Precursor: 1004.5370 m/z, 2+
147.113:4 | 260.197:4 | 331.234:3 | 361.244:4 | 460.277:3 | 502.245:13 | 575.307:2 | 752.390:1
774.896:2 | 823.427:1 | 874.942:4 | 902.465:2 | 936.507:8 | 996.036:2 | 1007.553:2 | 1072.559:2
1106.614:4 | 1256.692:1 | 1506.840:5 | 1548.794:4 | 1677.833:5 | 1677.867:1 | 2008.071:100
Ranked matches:
1) MRVDHIAIAVNNVDEALK (near certain, 99%)
Modified residues: none
Elemental formula: C86H146N26O27S
Precursor error: +1.1 ppm
Matched intensity: 97%
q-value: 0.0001
Protein's organism: Nitrososphaera viennensis
Neutral mass: 2007.059 Da
Annotated peaks:
- y1, 147.113
- y2, 260.197
- y3, 331.234
- y4, 460.277
- y5, 575.307
- y8, 902.465
- y10, 1072.559
- y12, 1256.692
- y14, 1506.840
- b4, 502.245
- b6, 752.390
- b7, 823.427
- b8, 936.507
- b9, 1007.553
- b10, 1106.614
- b14, 1548.794
- b14(2+), 774.896
- b15, 1677.833
- b16(2+), 874.942
- precursor-NH3(2+), 996.036
- precursor, 2008.071

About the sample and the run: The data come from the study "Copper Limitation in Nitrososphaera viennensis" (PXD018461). The sample was taken from Nitrososphaera viennensis EN76. Biomass filtered, bead-beating lysis, TRIzol protein extraction, methanol/acetone wash, in-solution Lys-C/trypsin digestion, desalting; 0.5 µg peptides on EASY-Spray C18, label-free DDA HCD on Q Exactive Plus. Experimental condition: strain: EN76; material: cells; treatment: copper limitation (TETA chelator); time: 13 days; extract: TRIzol protein extract. The digesting enzyme was trypsin. Spectra were acquired on Q Exactive Plus. Peaks come from MaxQuant's processed lists, in which most multiply charged fragments are given as 1+.